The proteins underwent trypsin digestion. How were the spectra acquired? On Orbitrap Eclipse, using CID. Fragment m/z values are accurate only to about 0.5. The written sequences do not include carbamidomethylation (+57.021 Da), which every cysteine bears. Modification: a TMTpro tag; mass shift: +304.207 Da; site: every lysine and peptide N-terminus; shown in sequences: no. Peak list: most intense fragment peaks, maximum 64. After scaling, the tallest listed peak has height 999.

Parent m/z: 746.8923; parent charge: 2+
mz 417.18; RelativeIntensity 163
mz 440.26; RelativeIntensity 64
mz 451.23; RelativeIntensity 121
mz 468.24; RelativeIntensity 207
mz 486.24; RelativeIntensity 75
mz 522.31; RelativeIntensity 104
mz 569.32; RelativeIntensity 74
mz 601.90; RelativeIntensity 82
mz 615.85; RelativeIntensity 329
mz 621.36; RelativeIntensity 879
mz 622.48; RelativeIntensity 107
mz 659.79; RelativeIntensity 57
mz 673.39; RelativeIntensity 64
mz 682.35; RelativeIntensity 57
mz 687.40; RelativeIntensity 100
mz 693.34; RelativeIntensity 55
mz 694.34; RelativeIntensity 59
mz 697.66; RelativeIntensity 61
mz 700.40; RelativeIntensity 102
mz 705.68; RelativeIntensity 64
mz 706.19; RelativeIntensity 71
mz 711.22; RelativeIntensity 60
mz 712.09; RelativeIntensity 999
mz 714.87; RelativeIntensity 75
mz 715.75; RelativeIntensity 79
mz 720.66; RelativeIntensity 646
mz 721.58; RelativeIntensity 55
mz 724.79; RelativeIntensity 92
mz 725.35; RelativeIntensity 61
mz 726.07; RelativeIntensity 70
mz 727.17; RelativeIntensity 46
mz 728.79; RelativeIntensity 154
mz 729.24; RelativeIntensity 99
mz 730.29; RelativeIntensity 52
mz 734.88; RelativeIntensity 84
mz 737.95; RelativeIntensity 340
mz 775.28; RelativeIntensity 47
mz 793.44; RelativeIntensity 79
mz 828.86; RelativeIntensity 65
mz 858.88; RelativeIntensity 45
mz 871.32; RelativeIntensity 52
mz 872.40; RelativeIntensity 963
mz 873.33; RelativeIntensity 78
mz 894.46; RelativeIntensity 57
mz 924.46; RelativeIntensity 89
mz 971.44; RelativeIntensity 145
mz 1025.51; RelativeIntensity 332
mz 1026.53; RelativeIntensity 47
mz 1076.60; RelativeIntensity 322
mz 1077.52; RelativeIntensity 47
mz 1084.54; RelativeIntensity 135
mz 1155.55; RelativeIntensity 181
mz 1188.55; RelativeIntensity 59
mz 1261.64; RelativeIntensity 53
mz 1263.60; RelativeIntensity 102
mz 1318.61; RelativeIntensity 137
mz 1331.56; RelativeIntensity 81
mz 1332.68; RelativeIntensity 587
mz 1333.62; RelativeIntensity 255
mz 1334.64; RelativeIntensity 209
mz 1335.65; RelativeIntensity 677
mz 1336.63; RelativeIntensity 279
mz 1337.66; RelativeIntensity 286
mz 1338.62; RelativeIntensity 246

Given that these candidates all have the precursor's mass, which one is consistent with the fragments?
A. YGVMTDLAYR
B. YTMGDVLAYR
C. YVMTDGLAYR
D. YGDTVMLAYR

Answer: B
Compare the matched b and y ions: 8 for A, 13 for B, 8 for C and 7 for D.

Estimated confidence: 0.99
Explained peaks: 522.31 (y4), 621.36 (y5), 793.44 (y7), 924.46 (y8), 1025.51 (y9), 468.24 (b1), 569.32 (b2), 700.40 (b3), 872.40 (b5), 971.44 (b6), 1084.54 (b7), 1155.55 (b8), 1318.61 (b9), 682.35 (b3-H2O), 440.26 (a1), 737.95 (precursor-H2O^2), 622.48 (y5+i), 873.33 (b5+i), 1026.53 (y9+i)